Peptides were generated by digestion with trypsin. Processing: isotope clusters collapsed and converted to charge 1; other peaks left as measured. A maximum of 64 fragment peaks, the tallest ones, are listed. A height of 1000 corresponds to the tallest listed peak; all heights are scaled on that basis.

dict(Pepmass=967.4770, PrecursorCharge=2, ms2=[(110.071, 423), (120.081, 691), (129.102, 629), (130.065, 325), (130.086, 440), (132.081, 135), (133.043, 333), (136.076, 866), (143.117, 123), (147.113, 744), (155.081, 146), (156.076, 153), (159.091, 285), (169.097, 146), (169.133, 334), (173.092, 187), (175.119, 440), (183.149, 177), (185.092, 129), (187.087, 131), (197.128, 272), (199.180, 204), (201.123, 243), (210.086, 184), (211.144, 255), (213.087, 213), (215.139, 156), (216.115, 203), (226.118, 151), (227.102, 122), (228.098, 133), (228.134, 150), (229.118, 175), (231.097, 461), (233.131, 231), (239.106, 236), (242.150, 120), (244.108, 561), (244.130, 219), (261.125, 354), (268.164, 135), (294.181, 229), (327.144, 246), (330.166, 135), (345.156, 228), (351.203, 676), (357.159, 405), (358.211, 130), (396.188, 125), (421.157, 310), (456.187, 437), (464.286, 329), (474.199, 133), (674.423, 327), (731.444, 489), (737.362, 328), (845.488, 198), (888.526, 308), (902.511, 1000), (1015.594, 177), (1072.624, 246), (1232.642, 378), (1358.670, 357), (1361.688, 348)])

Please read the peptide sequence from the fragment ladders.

The precursor has m/z 967.4770 and charge 2+, which gives a neutral mass of 1932.939 Da.

y series read C-terminus first; origin at water plus a proton (19.018):
y1 147.113: +128.095 = K
y2 294.181: +147.068 = F
y3 351.203: +57.022 = G
y4 464.286: +113.083 = L/I
y6 674.423: +210.137 = a mass that would fit L/I + P
y7 731.444: +57.021 = G
y8 845.488: +114.044 = N
y9 902.511: +57.023 = G
y10 1015.594: +113.083 = L/I
y11 1072.624: +57.030 = G
y12 1232.642: +160.018 = C(+57.02)
y13 1361.688: +129.046 = E
Mass difference, last y ion to MH+: 572.26 = a gap that this step does not resolve

The b series goes from the N-terminus, and its starting value is a proton (1.007):
b2 244.108: +243.101 = a mass that would fit D + Q, or E + N, or G + W
b3 345.156: +101.048 = T
b4 474.199: +129.043 = E

Across the two ladders, b 474.199 to the complement of y 1361.688: 99.07 = V

Reading, N- to C-terminus: [243.101 Da]TEVEC(cam)GLGNG[210.137 Da]LGFK (unresolved stretches are given as masses). Each L may be isoleucine.

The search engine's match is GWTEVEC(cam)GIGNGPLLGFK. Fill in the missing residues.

243.101 Da is GW, whose residues add up to 243.101.
210.137 Da is PL, whose residues add up to 210.137.
Calculated mass 1932.940 Da; observed 1932.939 Da.

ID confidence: almost certain, 99%
Fragment assignments:
902.511 → y9
147.113 → y1
120.081 → imm(F)
351.203 → y3
129.102 → y1-H2O
244.108 → b2
731.444 → y7
231.097 → internal-TE
130.086 → y1-NH3
456.187 → b4-H2O
1232.642 → y12
1361.688 → y13
133.043 → imm(C(cam))
464.286 → y4
674.423 → y6
159.091 → imm(W)
211.144 → internal-PL
1072.624 → y11
327.144 → b3-H2O
201.123 → internal-EV-CO
294.181 → y2
345.156 → b3
213.087 → internal-TE-H2O
216.115 → a2
845.488 → y8
1015.594 → y10
183.149 → internal-PL-CO
229.118 → internal-EV
228.134 → internal-GIG
155.081 → internal-GP
268.164 → internal-GPL
330.166 → internal-TEV
474.199 → b4